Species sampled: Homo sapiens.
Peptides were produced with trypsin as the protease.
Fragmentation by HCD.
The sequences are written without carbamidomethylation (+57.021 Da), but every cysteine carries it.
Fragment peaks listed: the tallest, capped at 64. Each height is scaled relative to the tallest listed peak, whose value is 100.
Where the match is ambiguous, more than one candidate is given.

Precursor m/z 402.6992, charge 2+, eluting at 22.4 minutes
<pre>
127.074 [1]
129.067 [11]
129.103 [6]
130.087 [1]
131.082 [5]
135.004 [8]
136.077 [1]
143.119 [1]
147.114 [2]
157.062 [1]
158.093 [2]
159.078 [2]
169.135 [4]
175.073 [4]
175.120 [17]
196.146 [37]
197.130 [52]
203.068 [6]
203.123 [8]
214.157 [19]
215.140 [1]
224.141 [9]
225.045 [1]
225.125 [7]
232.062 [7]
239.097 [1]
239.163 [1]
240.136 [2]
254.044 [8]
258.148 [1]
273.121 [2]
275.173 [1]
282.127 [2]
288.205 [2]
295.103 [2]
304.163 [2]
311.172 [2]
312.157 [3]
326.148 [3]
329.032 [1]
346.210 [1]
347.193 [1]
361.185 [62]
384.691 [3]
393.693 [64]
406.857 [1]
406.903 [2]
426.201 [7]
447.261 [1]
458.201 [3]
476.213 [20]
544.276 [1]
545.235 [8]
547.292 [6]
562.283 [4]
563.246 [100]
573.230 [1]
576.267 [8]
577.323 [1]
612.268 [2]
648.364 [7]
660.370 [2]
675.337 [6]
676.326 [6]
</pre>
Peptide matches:
- QISDGER, 99%
Precursor mass error: +8.1 ppm | Bond coverage: 6 of 6 | Precursor neutral mass: 803.384 Da | Order not shown by the fragments: none
Marked peaks:
  563.25 y5
  393.69 prec-H2O++
  361.19 y3
  476.21 y4
  214.16 a2
  175.12 y1
  224.14 b2-H2O
  545.24 y5-H2O
  225.13 b2-NH3
  426.20 b4-H2O
  203.07 int. SD
  676.33 y6
  175.07 int. SD-CO
  312.16 b3-NH3
  458.20 y4-H2O
  612.27 b6-H2O
  304.16 y2
  273.12 y5-H2O++
  158.09 y1-NH3
  311.17 b3-H2O
  282.13 y5++